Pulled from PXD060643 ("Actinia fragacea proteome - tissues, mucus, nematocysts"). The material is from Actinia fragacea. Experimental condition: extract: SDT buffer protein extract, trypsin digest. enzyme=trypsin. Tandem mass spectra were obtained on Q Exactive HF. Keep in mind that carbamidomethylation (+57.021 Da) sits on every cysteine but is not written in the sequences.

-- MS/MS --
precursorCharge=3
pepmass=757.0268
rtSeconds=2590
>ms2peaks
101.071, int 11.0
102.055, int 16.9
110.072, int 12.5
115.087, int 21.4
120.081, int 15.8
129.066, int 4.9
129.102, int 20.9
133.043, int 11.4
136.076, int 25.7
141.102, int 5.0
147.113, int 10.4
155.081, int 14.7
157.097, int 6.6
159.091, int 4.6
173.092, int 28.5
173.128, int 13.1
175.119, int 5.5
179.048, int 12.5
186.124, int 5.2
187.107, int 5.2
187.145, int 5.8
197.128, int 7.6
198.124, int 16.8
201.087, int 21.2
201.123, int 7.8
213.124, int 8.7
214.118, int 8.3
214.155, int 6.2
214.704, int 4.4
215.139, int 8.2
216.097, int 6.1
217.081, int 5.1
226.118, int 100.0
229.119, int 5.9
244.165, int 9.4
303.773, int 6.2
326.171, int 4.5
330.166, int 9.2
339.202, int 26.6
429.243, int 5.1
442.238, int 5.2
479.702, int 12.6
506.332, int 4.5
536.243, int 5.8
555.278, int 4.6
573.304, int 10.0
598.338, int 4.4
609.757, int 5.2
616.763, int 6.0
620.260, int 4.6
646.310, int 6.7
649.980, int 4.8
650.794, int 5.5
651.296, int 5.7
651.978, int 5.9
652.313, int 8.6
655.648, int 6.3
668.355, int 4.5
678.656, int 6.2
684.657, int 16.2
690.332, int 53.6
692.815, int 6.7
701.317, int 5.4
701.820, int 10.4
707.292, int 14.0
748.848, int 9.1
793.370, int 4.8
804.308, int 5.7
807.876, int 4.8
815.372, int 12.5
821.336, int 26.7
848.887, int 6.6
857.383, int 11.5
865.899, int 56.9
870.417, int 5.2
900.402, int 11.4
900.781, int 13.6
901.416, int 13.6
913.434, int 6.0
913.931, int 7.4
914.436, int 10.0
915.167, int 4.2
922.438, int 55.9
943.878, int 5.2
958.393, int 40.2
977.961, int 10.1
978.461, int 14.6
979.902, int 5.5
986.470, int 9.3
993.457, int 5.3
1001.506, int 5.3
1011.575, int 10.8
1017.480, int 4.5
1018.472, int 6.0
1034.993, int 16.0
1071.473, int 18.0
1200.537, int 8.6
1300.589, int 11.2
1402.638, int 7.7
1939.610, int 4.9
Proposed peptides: {"AEPQITDLTTQLHNSRDENS": "99%"}
Mods: none
Molecular formula: C92H149N29O38
Calculated monoisotopic mass: 2268.0618 Da
Mass error: -1.4 ppm
Bond coverage: 12 of 19
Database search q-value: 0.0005
Observed mass: 2268.059 Da
Residues whose order the peaks leave open: A1-E2, D7-L8, T10-Q11, R16-S20
Annotated peaks: 101.071 (imm(Q)); 102.055 (imm(E)); 110.072 (imm(H)); 173.092 (a2); 201.087 (b2); 330.166 (ITD internal); 339.202 (PQI internal); 479.702 (y8^2); 536.243 (y9^2); 555.278 (PQITD internal); 620.260 (y5); 650.794 (y11^2); 651.296 (y11^2 13C); 668.355 (PQITDL internal); 690.332 (y18^3); 701.317 (y12^2); 707.292 (y6); 748.848 (y13-H2O^2); 804.308 (y7-NH3); 815.372 (y14^2); 821.336 (y7); 857.383 (y15-NH3^2); 865.899 (y15^2); 913.434 (y16-H2O^2); 913.931 (y16-NH3^2); 914.436 (y16-NH3^2 13C); 922.438 (y16^2); 958.393 (y8); 977.961 (y17-NH3^2); 978.461 (y17-NH3^2 13C); 986.470 (y17^2); 1034.993 (y18^2); 1071.473 (y9); 1300.589 (y11)